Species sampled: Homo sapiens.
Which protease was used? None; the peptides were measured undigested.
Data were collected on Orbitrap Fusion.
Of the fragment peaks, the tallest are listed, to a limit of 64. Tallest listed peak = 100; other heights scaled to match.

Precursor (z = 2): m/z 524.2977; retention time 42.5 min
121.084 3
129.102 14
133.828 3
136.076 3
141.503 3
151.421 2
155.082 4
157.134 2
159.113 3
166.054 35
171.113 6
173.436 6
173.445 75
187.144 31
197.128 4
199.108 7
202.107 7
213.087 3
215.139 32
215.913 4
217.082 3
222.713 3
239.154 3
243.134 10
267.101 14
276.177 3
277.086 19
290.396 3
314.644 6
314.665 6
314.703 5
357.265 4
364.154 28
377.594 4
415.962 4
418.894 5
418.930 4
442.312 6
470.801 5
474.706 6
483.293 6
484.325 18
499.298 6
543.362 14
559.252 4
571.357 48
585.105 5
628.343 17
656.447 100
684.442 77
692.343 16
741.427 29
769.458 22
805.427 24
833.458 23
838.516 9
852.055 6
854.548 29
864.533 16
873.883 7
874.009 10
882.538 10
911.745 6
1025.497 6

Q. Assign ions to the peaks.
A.
mz,ion
166.054,y1 +M[Oxidation]
267.101,y2 +T
364.154,y3 +P
833.458,y7
215.139,b2 +TL
484.325,b4 +IR
571.357,b5 +S
684.442,b6 +I
882.538,b8 +PT
769.458,y7-CH4SO
197.128,b2-H2O
864.533,b8-H2O
187.144,a2
543.362,a5
656.447,a6
854.548,a8

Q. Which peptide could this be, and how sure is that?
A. TLIRSIPTM[Oxidation], 99%

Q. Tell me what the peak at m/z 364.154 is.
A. Ion y3 is the peak at m/z 364.154: the last 3 residues (PTM), charge 1+.

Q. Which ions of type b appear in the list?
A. b2, b4, b5, b6 and b8.